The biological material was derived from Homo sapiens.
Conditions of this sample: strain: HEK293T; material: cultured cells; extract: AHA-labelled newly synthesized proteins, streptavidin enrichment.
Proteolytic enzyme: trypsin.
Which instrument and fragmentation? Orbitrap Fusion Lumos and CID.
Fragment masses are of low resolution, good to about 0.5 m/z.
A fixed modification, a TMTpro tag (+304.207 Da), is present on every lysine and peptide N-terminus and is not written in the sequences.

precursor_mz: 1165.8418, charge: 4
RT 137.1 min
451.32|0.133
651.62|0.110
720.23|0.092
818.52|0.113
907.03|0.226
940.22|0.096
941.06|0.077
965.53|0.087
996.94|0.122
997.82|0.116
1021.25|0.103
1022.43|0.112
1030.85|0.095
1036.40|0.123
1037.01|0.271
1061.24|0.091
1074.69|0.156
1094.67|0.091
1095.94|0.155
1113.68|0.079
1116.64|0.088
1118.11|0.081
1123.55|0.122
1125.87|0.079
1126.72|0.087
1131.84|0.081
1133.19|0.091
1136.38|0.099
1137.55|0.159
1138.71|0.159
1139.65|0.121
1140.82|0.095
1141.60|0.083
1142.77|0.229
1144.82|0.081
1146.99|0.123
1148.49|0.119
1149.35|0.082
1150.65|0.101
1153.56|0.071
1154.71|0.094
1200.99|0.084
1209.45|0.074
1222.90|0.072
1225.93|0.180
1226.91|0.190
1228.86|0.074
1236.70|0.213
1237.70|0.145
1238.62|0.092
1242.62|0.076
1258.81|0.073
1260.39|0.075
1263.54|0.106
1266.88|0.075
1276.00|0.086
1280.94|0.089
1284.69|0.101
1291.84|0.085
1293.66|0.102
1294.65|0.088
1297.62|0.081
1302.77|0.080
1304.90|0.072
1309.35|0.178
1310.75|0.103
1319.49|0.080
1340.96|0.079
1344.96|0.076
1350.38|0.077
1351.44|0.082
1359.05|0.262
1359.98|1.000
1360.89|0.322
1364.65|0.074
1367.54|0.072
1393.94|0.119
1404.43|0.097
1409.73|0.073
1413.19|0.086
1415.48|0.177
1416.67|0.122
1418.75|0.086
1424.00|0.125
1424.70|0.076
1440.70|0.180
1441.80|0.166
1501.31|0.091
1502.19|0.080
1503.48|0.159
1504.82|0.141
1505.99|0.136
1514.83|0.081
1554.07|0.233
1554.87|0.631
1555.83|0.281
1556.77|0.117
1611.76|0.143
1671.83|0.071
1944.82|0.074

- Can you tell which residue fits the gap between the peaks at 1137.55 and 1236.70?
  The residue matching the gap of 99.15 is valine (V), residue mass 99.07.

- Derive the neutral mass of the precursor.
  It comes to 4659.338 Da, via (m/z − 1.00728) × 4.

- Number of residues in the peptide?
  37 residues long.

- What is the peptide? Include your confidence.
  {"LQSGQFGDVGFNPYEPAVDFFSGDVMIHPVTNRPADK": "very high"}

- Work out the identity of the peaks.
  b_12: 1554.87
b_12 isotope: 1555.83
y_25²⁺: 1554.07
b_9: 1236.70
b_11: 1440.70
y_19²⁺: 1225.93
b_11 isotope: 1441.80
b_8: 1137.55
b_9 isotope: 1237.70
b_27²⁺: 1611.76
y_1: 451.32
y_23²⁺: 1424.00
y_25³⁺: 1036.40
y_27³⁺: 1123.55
b_5: 818.52
b_7: 1022.43
y_9²⁺: 651.62
y_16²⁺ or b_16²⁺: 1021.25
y_21²⁺ or b_21²⁺: 1310.75
b_10: 1293.66
y_9-NH3: 1284.69
b_19-H2O²⁺: 1154.71
y_17²⁺: 1094.67
b_10 isotope: 1294.65
b_6: 965.53
y_22-H2O²⁺: 1350.38

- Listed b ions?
  b5, b6, b7, b8, b9, b10, b11, b12 and b27.

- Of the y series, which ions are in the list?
  y1, y9, y17, y19, y23, y25 and y27.

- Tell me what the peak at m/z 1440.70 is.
  The ion at m/z 1440.70 is b_11, corresponding to the first 11 residues (LQSGQFGDVGF), charge 1+.